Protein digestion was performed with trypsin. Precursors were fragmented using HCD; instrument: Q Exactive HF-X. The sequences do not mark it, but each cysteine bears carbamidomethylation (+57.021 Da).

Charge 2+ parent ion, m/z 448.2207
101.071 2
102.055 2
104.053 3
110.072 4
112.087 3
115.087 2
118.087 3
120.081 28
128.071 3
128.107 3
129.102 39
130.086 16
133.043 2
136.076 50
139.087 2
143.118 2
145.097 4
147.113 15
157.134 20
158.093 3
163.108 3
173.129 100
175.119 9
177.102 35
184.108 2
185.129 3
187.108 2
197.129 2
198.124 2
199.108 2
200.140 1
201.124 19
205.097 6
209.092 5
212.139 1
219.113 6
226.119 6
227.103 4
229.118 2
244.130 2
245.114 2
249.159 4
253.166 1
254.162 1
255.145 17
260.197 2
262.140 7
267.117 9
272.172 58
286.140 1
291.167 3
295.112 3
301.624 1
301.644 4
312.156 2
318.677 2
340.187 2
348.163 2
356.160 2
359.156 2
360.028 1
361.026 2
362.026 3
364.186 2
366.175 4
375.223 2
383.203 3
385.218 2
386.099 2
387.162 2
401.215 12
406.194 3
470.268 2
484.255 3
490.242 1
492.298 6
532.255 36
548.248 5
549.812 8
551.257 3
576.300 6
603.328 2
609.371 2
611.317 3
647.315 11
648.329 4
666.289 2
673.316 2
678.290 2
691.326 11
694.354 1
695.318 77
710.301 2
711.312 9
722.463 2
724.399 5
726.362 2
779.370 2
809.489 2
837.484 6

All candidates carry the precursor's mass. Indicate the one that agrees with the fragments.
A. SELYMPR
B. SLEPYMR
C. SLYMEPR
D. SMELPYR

C
How many b and y ions match? 3 for A, 4 for B, 8 for C and 1 for D.

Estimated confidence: probable, 90%
Fragment ions: 102.06 (Imm-E); 104.05 (Imm-M); 112.09 (Imm-R-NH3); 136.08 (Imm-Y); 158.09 (y1-NH3); 173.13 (a2); 175.12 (y1); 199.11 (EP-CO internal); 201.12 (b2); 209.09 (EP-H2O internal); 227.10 (EP internal); 254.16 (y2-H2O); 255.15 (y2-NH3); 267.12 (YM-CO internal); 272.17 (y2); 295.11 (YM internal); 348.16 (y5++); 364.19 (b3); 383.20 (y3-H2O); 401.22 (y3); 532.26 (y4); 678.29 (y5-NH3); 695.32 (y5)